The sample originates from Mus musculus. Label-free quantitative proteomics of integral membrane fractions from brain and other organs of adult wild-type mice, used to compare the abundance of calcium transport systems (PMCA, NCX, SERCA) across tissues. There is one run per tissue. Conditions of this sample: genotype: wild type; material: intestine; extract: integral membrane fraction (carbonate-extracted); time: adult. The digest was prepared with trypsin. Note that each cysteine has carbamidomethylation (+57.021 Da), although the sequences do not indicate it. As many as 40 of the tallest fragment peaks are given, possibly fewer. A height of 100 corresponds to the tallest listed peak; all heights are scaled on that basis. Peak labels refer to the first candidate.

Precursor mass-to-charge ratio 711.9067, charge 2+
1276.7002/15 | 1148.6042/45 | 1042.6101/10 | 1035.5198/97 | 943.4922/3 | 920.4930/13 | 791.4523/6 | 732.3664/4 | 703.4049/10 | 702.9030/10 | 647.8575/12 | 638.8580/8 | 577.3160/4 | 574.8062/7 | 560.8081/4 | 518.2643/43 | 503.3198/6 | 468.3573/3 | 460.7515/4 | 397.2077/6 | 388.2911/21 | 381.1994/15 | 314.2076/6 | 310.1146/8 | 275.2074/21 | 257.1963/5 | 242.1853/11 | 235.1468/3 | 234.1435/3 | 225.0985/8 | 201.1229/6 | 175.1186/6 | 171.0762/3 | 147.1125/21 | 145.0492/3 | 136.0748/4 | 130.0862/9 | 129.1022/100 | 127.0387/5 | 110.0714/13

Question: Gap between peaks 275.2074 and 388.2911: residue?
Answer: Peak-to-peak difference 113.0837; matches leucine or isoleucine (L/I), residue mass 113.0841.

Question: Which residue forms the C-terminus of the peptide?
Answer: Lysine (K)

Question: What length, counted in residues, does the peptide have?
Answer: The peptide is 12 residues long.

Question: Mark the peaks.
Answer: y(1)+ +K = 147.1125 | y(2)+ +K = 275.2074 | y(3)+ +L = 388.2911 | y(4)+ +D = 503.3198 | y(9)+ = 1042.6101 | b(2)+ +SH = 225.0985 | b(3)+ +R = 381.1994 | b(5)+ +PV = 577.3160 | b(7)+ +TL = 791.4523 | b(8)+ +E = 920.4930 | b(8)++ = 460.7515 | b(9)+ +D = 1035.5198 | b(9)++ = 518.2643 | b(10)+ +L = 1148.6042 | b(10)++ = 574.8062 | b(11)+ +K = 1276.7002 | b(11)++ = 638.8580 | y(1)-H2O+ = 129.1022 | y(1)-NH3+ = 130.0862 | y(2)-H2O+ = 257.1963 | p-H2O++ = 702.9030 | VT internal = 201.1229 | LK internal = 242.1853 | VTL internal = 314.2076 | H immonium = 110.0714 | p-H2O++ iso1 = 703.4049

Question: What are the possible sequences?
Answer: SHRPVTLEDLKK
Match confidence: 99%